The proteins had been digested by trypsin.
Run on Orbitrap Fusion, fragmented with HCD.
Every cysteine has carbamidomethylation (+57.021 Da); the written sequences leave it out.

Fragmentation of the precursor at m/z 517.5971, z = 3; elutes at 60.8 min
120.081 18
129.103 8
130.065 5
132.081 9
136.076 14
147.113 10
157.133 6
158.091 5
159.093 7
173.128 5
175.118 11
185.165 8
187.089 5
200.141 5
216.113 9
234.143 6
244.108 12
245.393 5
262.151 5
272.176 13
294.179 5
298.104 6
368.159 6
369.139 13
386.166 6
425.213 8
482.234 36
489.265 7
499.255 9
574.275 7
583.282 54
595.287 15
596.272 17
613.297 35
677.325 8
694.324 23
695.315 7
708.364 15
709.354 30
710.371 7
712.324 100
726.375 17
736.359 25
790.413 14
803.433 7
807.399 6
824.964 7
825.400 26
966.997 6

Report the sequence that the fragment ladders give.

Precursor record: m/z 517.5971 | charge 3+ | neutral mass 1549.769 Da.

y ions, from the C-terminus, starting at water plus a proton (19.018):
y1 175.118: +156.100 = R
y2 262.151: +87.033 = S
y3 425.213: +163.062 = Y
y4 482.234: +57.021 = G
y5 583.282: +101.048 = T
y6 712.324: +129.042 = E
MH+ minus the last y ion: 838.45 = residues left unassigned

b series, read from the N-terminus, starting from a proton (1.007):
b(n) 386.166: +385.159 = residues left unassigned
b(n) 499.255: +113.089 = L/I
b(n) 613.297: +114.042 = N
b(n) 726.375: +113.078 = L/I

Joining the ladders at b 726.375 and y 712.324: 113.09 = L/I

Putting the steps together: (385.159 Da)LNLLETGYSR. This is not a full sequence. L is written for L/I.

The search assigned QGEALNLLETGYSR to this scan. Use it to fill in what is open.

- QGEA: calculated 385.160, observed 385.159
Whole peptide: calculated 1549.774 Da, measured 1549.769.

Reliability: 99%
Matched peaks:
m/z 175.118: y1
m/z 262.151: y2
m/z 425.213: y3
m/z 482.234: y4
m/z 583.282: y5
m/z 712.324: y6
m/z 386.166: b4
m/z 499.255: b5
m/z 613.297: b6
m/z 726.375: b7
m/z 807.399: y7-H2O
m/z 298.104: b3-NH3
m/z 368.159: b4-H2O
m/z 369.139: b4-NH3
m/z 595.287: b6-H2O
m/z 708.364: b7-H2O
m/z 709.354: b7-NH3
m/z 158.091: a2
m/z 136.076: Y immonium